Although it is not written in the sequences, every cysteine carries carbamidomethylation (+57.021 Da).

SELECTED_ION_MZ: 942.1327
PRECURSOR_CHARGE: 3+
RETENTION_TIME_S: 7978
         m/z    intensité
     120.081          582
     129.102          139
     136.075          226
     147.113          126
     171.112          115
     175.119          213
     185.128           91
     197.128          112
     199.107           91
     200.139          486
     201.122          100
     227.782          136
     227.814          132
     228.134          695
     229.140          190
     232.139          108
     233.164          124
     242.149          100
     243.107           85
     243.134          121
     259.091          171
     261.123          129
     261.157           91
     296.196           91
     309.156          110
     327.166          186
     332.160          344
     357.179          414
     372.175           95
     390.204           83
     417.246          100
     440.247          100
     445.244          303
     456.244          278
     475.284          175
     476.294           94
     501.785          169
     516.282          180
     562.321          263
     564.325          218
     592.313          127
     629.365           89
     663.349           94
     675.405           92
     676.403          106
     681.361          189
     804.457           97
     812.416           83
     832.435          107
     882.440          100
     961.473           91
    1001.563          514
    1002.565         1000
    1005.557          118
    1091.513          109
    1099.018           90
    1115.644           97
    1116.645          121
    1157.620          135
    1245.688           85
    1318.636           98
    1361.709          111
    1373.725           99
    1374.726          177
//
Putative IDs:
1. SLMSSPEDLTKDFEELKAEEIDVAK (confidence 0.90)
PTMs: none; Molecular formula: C122H198N28O46S; Mass error: +1.0 ppm; Cleavages seen: 7 of 24; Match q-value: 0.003; Source protein: Microtubule-associated protein 1B (Map1b, P14873); Residues: 825-849; Precursor neutral mass: 2823.376 Da; Order taken from the database: S1-L2, S4-T10, K11-F13, K17-A24
What each peak is:
y9: 1002.565
immonium F: 120.081
y2-H2O: 200.139
b3: 332.160
y9++: 501.785
y1-H2O: 129.102
y1: 147.113
y10 iso1: 1116.645
b2: 201.122
y15++: 882.440
y12: 1373.725
y10: 1115.644
int. EEL: 372.175

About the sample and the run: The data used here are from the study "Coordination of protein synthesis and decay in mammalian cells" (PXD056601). The sample analysed here came from Mus musculus. Enzyme used for proteolysis: trypsin. Peptides were fragmented with HCD and the spectra were recorded on Orbitrap Exploris 480.